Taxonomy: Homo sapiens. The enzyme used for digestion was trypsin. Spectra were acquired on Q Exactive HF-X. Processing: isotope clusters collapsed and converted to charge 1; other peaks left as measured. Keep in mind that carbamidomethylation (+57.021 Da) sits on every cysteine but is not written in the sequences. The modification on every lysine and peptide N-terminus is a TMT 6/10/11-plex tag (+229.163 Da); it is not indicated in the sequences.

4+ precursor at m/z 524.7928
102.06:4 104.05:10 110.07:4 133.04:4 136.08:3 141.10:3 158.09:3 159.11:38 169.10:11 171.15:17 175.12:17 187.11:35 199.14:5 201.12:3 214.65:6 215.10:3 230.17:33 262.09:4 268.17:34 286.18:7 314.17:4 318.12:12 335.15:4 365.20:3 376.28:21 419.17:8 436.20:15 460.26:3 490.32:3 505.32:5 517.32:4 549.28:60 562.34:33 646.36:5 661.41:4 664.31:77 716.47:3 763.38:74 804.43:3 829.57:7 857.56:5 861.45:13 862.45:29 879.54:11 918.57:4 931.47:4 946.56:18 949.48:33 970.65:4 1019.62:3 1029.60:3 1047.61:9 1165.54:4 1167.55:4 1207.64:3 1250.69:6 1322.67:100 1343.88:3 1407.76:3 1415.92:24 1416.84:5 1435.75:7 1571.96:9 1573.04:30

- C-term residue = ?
  Lysine, written K.

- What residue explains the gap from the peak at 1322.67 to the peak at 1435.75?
  Gap: 113.08 | Match: leucine or isoleucine (L/I) | Residue mass: 113.08

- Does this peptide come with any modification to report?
  Nope.

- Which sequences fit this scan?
  TEEKTCDLVGEK
Probability: 99%

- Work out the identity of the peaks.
  102.06 is Imm-E | 133.04 is Imm-C(cam) | 230.17 is whole tag | 376.28 is y1 | 460.26 is b2 | 505.32 is y2 | 562.34 is y3 | 661.41 is y4 | 918.57 is a4 | 946.56 is b4 | 1019.62 is a5 | 1029.60 is b5-H2O | 1047.61 is b5 | 1207.64 is b6 | 1322.67 is b7 | 1407.76 is a8 | 1435.75 is b8